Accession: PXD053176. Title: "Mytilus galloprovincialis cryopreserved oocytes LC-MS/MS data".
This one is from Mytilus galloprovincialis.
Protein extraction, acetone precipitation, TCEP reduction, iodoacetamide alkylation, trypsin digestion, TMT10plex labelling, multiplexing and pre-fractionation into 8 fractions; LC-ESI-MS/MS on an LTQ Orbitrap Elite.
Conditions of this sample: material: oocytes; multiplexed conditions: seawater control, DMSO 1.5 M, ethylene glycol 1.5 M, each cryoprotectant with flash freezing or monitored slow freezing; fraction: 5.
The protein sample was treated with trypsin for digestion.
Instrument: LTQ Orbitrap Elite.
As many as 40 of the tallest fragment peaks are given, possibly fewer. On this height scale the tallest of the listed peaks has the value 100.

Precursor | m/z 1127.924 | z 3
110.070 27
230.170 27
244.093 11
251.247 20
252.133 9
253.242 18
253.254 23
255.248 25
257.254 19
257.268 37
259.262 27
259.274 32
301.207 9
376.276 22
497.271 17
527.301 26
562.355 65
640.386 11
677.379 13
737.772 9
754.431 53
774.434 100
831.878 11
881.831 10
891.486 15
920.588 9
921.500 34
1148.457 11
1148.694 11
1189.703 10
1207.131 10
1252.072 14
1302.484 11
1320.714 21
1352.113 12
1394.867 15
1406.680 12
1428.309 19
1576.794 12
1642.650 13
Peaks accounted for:
ion	m/z
y1 +K(tmt)	376.276
y2 +W	562.355
y3 +D	677.379
y4 +P	774.434
y5 +F	921.500
b1 +(tmt)-A	301.207
b3 +PE	527.301
b4 +I	640.386
b6 +GG	754.431
b7 +H	891.486
b12	1320.714
int NE	244.093
int PTALN	497.271
Imm-H	110.070
intact tag	230.170
Leading candidate: (tmt)-APEIGGHTLSGAC(cam)IEPTALNELFPDWK(tmt)
Confidence: 90%
Modifications: a TMT 6/10/11-plex tag on the N-terminus, carbamidomethylation on C13 and a TMT 6/10/11-plex tag on K27 | Stretches of unproven order: P2-E3, T8-A12, C13-L22